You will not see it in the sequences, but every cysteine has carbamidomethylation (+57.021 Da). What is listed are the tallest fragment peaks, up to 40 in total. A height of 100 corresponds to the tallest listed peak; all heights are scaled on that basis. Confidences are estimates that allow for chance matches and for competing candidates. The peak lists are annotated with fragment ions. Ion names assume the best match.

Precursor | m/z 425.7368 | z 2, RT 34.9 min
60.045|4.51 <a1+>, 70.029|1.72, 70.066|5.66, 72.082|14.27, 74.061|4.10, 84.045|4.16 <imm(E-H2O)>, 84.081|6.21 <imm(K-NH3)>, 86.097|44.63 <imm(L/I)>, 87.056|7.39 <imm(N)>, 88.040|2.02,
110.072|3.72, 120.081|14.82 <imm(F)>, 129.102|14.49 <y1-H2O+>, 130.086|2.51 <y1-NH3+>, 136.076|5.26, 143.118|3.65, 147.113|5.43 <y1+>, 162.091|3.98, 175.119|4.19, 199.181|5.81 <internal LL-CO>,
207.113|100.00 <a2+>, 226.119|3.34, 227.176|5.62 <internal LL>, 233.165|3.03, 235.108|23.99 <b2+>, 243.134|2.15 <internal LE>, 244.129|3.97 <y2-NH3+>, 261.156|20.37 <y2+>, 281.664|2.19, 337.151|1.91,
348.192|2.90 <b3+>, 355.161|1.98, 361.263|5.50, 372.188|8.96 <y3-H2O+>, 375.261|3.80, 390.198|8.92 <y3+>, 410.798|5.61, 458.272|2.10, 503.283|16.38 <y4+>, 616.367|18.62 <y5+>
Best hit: SFLLENK
Match confidence: confident
Explained intensity: 80%
Bond coverage: 5 of 6
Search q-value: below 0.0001
From protein: Ketol-acid reductoisomerase (NADP(+)) (ilvC, Q0KCU2)
Residues: 289-295
Organism: Cupriavidus necator
Order not fixed by the main ion series: S1-F2

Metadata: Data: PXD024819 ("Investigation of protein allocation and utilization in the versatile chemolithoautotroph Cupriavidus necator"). In terms of species, the sample is from Cupriavidus necator H16. Sample details: strain: H16 (DSM 428); genome: GCA_000009285.2; material: whole cells; setting: chemostat steady state; medium: minimal medium, ammonium limitation (fructose carbon source); dilution rate: 0.20 per hour. Digested with trypsin. These are HCD spectra acquired on Q Exactive HF.